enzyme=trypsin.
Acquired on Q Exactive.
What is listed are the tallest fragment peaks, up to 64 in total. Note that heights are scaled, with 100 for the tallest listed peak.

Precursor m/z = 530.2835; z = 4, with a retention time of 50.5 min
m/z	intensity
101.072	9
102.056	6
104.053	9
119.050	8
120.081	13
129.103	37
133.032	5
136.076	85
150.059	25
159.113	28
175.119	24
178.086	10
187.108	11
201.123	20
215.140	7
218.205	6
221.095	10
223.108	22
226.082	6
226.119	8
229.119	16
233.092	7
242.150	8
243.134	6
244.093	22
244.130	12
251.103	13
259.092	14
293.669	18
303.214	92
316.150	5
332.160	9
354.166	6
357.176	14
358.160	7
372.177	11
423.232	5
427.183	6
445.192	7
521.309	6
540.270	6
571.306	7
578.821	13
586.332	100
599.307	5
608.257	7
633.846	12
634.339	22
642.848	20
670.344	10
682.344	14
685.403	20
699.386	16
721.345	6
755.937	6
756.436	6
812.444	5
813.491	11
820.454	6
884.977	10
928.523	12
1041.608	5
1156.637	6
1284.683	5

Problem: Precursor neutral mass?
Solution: 2117.105 Da, where the mass equals 4 times (m/z − 1.00728).

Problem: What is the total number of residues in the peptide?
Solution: 18 residues long.

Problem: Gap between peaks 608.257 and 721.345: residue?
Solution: Gap: 113.088 | Match: leucine or isoleucine (L/I) | Residue mass: 113.084

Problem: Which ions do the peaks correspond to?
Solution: 175.12: y(1)+; 303.21: y(2)+; 586.33: y(5)+; 293.67: y(5)++; 685.40: y(6)+; 813.49: y(7)+; 928.52: y(8)+; 1041.61: y(9)+; 521.31: y(9)++; 1156.64: y(10)+; 578.82: y(10)++; 1284.68: y(11)+; 642.85: y(11)++; 699.39: y(12)++; 755.94: y(13)++; 820.45: y(14)++; 884.98: y(15)++; 251.10: b(2)+; 608.26: b(5)+; 721.35: b(6)+; 633.85: y(11)-H2O++; 634.34: y(11)-NH3++; 233.09: b(2)-H2O+; 332.16: b(3)-H2O+; 223.11: a(2)+; 159.11: int(SV-CO); 187.11: int(SV); 201.12: int(VE-CO); 215.14: int(EL-CO); 229.12: int(VE); 242.15: int(IQ); 243.13: int(EL); 244.09: int(QD); 244.13: int(DK); 259.09: int(EE); 316.15: int(SVE); 354.17: int(EEL-H2O); 357.18: int(IQD); 358.16: int(VEE); 372.18: int(EEL); 445.19: int(SVEE); 101.07: imm(Q); 102.06: imm(E); 136.08: imm(Y); 756.44: y(13)++ M+1

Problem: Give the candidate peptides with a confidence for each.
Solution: YSVEELIQDLDKVPADKR - firm

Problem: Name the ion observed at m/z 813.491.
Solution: The peak at m/z 813.491 belongs to y(7)+, i.e. the last 7 residues (KVPADKR), charge 1+.

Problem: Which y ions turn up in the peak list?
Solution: y1, y2, y5, y6, y7, y8, y9, y10, y11, y12, y13, y14 and y15.